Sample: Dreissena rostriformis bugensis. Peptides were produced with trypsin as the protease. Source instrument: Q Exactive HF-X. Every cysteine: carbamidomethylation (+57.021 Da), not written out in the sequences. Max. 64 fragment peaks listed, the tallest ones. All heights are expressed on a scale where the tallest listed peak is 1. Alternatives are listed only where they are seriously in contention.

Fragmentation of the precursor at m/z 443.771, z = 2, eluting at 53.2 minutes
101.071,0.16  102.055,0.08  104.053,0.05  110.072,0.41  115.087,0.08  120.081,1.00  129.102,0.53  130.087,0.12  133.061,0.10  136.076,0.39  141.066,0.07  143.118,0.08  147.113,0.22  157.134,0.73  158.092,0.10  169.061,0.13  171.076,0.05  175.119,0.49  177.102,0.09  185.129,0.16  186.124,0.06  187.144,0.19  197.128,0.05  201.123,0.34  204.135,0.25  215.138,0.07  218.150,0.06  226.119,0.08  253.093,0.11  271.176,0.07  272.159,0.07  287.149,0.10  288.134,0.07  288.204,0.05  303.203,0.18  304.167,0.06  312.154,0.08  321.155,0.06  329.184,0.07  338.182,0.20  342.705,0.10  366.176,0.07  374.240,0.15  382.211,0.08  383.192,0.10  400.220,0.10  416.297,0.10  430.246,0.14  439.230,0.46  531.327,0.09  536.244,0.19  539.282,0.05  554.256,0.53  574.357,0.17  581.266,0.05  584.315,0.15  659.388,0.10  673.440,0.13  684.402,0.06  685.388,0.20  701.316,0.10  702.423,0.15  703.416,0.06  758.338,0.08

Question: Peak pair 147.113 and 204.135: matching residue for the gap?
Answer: Delta = 57.022; match: glycine (G) (residue mass 57.021).

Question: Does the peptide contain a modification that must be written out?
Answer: None to report.

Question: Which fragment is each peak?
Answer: 147.113 = y1, 204.135 = y2, 303.203 = y3, 374.240 = y4, 574.357 = y6, 185.129 = b2, 400.220 = b4, 129.102 = y1-H2O, 130.087 = y1-NH3, 186.124 = y2-H2O, 684.402 = y7-H2O, 685.388 = y7-NH3, 342.705 = y7-H2O(2+), 382.211 = b4-H2O, 383.192 = b4-NH3, 157.134 = a2, 272.159 = int. SLA, 329.184 = int. IQS, 101.071 = immonium Q

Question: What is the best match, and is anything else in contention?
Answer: AIQSLAVGK
Match confidence: 99%

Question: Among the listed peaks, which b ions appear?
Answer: b2 and b4.

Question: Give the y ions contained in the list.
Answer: y1, y2, y3, y4 and y6.

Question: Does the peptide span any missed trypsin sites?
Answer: No missed sites.